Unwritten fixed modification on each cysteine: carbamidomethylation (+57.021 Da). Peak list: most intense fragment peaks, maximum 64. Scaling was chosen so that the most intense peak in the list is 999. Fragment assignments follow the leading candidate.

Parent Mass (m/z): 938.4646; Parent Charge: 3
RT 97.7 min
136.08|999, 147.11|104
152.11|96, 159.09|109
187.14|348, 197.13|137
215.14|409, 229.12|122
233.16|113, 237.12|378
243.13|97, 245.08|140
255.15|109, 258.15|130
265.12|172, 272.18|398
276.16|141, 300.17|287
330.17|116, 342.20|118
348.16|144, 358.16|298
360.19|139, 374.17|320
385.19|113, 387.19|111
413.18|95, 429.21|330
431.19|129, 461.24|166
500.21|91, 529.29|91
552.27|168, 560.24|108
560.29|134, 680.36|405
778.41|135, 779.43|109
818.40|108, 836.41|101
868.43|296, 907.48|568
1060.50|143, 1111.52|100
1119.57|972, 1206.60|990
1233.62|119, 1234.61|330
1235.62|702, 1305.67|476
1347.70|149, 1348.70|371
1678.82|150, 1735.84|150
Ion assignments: {"147.11": "y1 +K", "276.16": "y2 +E", "552.27": "y4 +FE", "680.36": "y5 +K", "779.43": "y6 +V", "907.48": "y8 +GA", "1119.57": "y10 +PD", "560.29": "y10^2", "1206.60": "y11 +S", "1305.67": "y12 +V", "1678.82": "y15 +PFE", "1735.84": "y16 +G", "868.43": "y16^2", "1111.52": "y20^2", "215.14": "b2 +LT", "836.41": "b7", "258.15": "y2-H2O", "387.19": "y3-H2O", "197.13": "b2-H2O", "360.19": "b3-H2O", "461.24": "b4-H2O", "818.40": "b7-H2O", "187.14": "a2", "229.12": "internal LD", "237.12": "internal TY-CO", "243.13": "internal EI", "245.08": "internal DE", "265.12": "internal TY", "330.17": "internal TLD", "358.16": "internal LDE", "374.17": "internal PFE", "431.19": "internal EGPF", "136.08": "imm(Y)"}
Suggested sequence: LTYTLDEIEGPFEVSPDGAVKFEEK (prob. 99%)
PTMs: none | Error: +0.9 ppm | Intensity explained: 69% | Bonds covered: 14 of 24 | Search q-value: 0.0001 | From protein: Oxygen-evolving enhancer protein 1, chloroplastic (KK1_012998, A0A151TI42) | Residues: 163-187 | Protein's organism: Cajanus cajan | Precursor neutral mass: 2812.372 Da | Residues the ladder does not order: L1-T2, Y3-L5, D6-E7, I8-E9, P11-E13, P16-D17, G18-A19, F22-E23

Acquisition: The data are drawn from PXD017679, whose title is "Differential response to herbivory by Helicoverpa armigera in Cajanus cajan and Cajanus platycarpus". Sample origin: Cajanus cajan. Experimental condition: material: leaf. Digestion: trypsin. Spectra were acquired on Q Exactive HF.